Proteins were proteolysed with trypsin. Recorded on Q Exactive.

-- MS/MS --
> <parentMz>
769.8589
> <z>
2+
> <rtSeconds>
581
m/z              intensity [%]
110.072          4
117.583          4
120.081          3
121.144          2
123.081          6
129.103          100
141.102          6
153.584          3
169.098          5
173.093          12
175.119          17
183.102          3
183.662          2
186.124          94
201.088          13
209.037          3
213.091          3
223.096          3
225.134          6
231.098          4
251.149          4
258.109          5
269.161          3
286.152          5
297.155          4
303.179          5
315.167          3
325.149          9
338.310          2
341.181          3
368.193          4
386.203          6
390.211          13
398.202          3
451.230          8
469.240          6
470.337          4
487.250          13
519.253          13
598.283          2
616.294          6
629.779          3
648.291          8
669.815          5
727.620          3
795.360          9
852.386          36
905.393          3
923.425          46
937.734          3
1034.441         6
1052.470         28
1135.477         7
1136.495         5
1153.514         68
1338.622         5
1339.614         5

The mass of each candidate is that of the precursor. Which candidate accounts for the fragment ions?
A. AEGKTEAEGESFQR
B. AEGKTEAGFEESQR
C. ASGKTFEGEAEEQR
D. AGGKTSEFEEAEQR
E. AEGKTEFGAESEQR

The answer is AEGKTEAGFEESQR, option B. Ion matches (b and y): 13 for A, 17 for B, 2 for C, 2 for D and 14 for E.

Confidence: high, 99%
Fragment assignments:
ion	m/z
y(1)	175.12
y(2)	303.18
y(3)	390.21
y(4)	519.25
y(5)	648.29
y(6)	795.36
y(7)	852.39
y(8)	923.43
y(9)	1052.47
y(10)	1153.51
y(12)	1338.62
y(12)^2+	669.82
b(2)	201.09
b(3)	258.11
b(4)	386.20
b(5)	487.25
b(6)	616.29
y(2)-NH3	286.15
y(9)-H2O	1034.44
y(10)-NH3	1136.50
b(4)-H2O	368.19
b(5)-H2O	469.24
b(6)-H2O	598.28
a(2)	173.09
GK internal	186.12
TE internal	231.10
EGK-H2O internal	297.16
EGK internal	315.17
imm(F)	120.08
y(12) isotope	1339.61